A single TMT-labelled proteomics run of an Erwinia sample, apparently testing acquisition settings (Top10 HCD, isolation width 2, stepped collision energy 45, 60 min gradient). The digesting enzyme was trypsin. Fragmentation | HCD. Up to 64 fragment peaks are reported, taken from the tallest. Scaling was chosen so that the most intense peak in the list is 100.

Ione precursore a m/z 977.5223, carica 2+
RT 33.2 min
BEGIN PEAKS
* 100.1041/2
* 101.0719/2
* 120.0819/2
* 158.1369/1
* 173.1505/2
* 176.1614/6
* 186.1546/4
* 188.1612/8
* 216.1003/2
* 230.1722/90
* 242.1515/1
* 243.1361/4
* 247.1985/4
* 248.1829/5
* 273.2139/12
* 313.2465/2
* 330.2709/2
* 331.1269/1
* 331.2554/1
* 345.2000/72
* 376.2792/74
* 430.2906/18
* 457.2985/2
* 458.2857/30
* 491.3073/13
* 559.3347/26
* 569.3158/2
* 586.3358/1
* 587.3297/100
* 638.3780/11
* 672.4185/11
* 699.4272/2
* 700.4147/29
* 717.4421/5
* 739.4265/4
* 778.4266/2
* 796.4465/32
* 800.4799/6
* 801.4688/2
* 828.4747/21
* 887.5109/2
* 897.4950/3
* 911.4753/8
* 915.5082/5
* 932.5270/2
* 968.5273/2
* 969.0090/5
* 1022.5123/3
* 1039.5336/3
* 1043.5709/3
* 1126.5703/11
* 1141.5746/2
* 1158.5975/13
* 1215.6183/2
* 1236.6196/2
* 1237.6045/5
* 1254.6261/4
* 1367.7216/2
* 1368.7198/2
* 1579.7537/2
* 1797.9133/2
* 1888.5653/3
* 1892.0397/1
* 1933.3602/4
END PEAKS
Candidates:
1) (+229.16)-DLEIQSQDGTFDK(+229.16) (confidence 0.99)
Chemical formula: C79[13C]8H138N18[15N]2O30
Calculated mass: 1953.0097 Da
Intensity explained: 89%
Backbone bonds with an ion: 12 of 12
Precursor neutral mass: 1953.030 Da
Residues whose order the peaks leave open: none
Ion assignments:
587.3297  b3
230.1722  intact tag
376.2792  y1
345.2000  b1
796.4465  y5
458.2857  b2
700.4147  b4
559.3347  a3
828.4747  b5
430.2906  a2
491.3073  y2
1158.5975  b8
1126.5703  y8
638.3780  y3
672.4185  a4
911.4753  y6
800.4799  a5
915.5082  b6
969.0090  precursor-NH3++
1237.6045  y9-NH3
739.4265  y4
1254.6261  y9
243.1361  int(LE)
1039.5336  y7
1043.5709  b7
897.4950  b6-H2O
1022.5123  y7-NH3
1215.6183  b9
1368.7198  y10 iso1
120.0819  imm. F
887.5109  a6
216.1003  int(QS)
1367.7216  y10
1236.6196  y9-H2O
1141.5746  b8-NH3
569.3158  b3-H2O
101.0719  imm. Q
242.1515  int(IQ)
331.1269  int(SQD)